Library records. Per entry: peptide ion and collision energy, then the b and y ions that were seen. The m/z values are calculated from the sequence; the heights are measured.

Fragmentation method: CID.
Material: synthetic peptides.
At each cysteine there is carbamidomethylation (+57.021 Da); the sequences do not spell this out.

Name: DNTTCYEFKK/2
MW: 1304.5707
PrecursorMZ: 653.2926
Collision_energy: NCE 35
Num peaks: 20
230.077 78 b2
275.208 47 y2
331.125 48 b3
422.276 190 y3
432.173 13 b4
437.710 22 y6(2+)
488.234 63 y7(2+)
538.758 430 y8(2+)
551.319 112 y4
592.203 53 b5
595.779 999 y9(2+)
714.382 222 y5
755.266 16 b6
874.413 431 y6
884.309 49 b7
975.460 509 y7
1031.377 42 b8
1076.508 205 y8
1159.472 22 b9
1190.551 1 y9

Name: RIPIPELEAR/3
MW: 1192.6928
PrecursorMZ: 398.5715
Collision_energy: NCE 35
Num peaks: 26
175.119 4 y1
184.126 41 b3(2+)
188.103 1 y3(2+)
240.668 13 b4(2+)
244.645 44 y4(2+)
246.156 33 y2
270.192 56 b2
289.195 62 b5(2+)
309.166 1 y5(2+)
353.716 88 b6(2+)
357.693 999 y6(2+)
367.245 13 b3
375.199 97 y3
410.258 65 b7(2+)
462.761 3 y8(2+)
474.779 23 b8(2+)
480.329 580 b4
488.283 123 y4
510.298 7 b9(2+)
519.303 3 y9(2+)
577.382 12 b5
617.325 53 y5
706.425 52 b6
714.378 95 y6
819.509 1 b7
827.462 1 y7

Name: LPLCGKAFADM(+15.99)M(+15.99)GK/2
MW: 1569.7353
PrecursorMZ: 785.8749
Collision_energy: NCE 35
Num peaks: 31
324.228 73 b3
351.170 126 y3
416.172 52 y7(2+)
444.244 26 b8(2+)
484.259 141 b4
498.205 497 y4
537.276 335 b10(2+)
541.280 145 b5
544.249 57 y10(2+)
610.794 64 b11(2+)
613.232 327 y5
624.265 444 y11(2+)
669.375 458 b6
680.807 199 y12(2+)
684.269 273 y6
684.311 273 b12(2+)
712.822 247 b13(2+)
729.333 697 y13(2+)
740.412 473 b7
831.338 332 y7
887.481 236 b8
902.375 465 y8
958.518 167 b9
1030.470 102 y9
1073.545 999 b10
1087.491 255 y10
1220.580 62 b11
1247.522 251 y11
1360.606 65 y12
1367.616 38 b12
1424.637 36 b13

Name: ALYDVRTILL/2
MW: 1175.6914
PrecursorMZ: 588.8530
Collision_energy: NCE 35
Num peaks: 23
185.128 42 b2
245.186 265 y2
308.213 1 y5(2+)
348.192 21 b3
358.270 11 y3
410.222 3 b7(2+)
415.261 1 y7(2+)
459.318 29 y4
463.219 37 b4
466.764 233 b8(2+)
496.792 252 y8(2+)
523.306 999 b9(2+)
553.334 18 y9(2+)
562.287 65 b5
615.419 106 y5
714.487 57 y6
718.388 69 b6
819.436 38 b7
829.514 114 y7
932.520 666 b8
992.578 293 y8
1045.604 190 b9
1105.662 1 y9

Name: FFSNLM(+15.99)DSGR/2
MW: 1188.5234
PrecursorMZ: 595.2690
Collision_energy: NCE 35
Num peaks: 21
175.119 7 y1
232.140 37 y2
295.144 233 b2
319.172 101 y3
347.663 13 y6(2+)
382.176 69 b3
404.685 3 y7(2+)
434.199 170 y4
448.201 110 y8(2+)
496.219 27 b4
521.735 111 y9(2+)
581.235 366 y5
609.303 74 b5
694.319 133 y6
756.339 41 b6
808.362 169 y7
871.365 73 b7
895.394 999 y8
958.398 13 b8
1015.419 5 b9
1042.462 26 y9

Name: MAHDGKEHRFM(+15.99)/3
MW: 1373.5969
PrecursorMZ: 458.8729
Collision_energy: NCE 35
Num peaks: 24
166.053 82 y1
170.576 3 b3(2+)
203.085 70 b2
235.115 10 y3(2+)
303.644 116 y4(2+)
313.122 51 y2
320.647 31 b6(2+)
340.144 229 b3
368.166 81 y5(2+)
432.213 165 y6(2+)
455.171 1 b4
469.223 74 y3
512.192 22 b5
518.237 586 y8(2+)
531.749 54 b9(2+)
586.767 999 y9(2+)
605.283 155 b10(2+)
606.282 175 y4
622.285 726 y10(2+)
640.287 56 b6
735.324 55 y5
769.330 19 b7
920.441 28 y7
1035.468 16 y8

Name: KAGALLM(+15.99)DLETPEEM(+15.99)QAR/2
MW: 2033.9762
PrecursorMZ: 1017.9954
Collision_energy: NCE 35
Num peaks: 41
328.198 11 b4
374.215 11 y3
441.282 41 b5
465.260 3 b9(2+)
521.250 51 y4
554.366 84 b6
580.305 2 b11(2+)
610.285 3 y10(2+)
650.293 76 y5
667.798 9 y11(2+)
701.401 49 b7
741.316 8 y12(2+)
757.874 5 b14(2+)
779.335 16 y6
816.428 276 b8
831.392 5 b15(2+)
854.400 11 y14(2+)
876.388 621 y7
889.919 16 y15(2+)
895.421 12 b16(2+)
918.429 31 y16(2+)
929.512 116 b9
930.940 56 b17(2+)
977.436 999 y8
1058.555 253 b10
1106.478 226 y9
1159.603 316 b11
1219.562 368 y10
1256.656 7 b12
1334.589 147 y11
1385.698 67 b13
1481.625 118 y12
1514.741 53 b14
1594.709 92 y13
1661.776 10 b15
1707.793 32 y14
1778.830 8 y15
1789.835 11 b16
1835.851 12 y16
1860.872 25 b17
1906.889 9 y17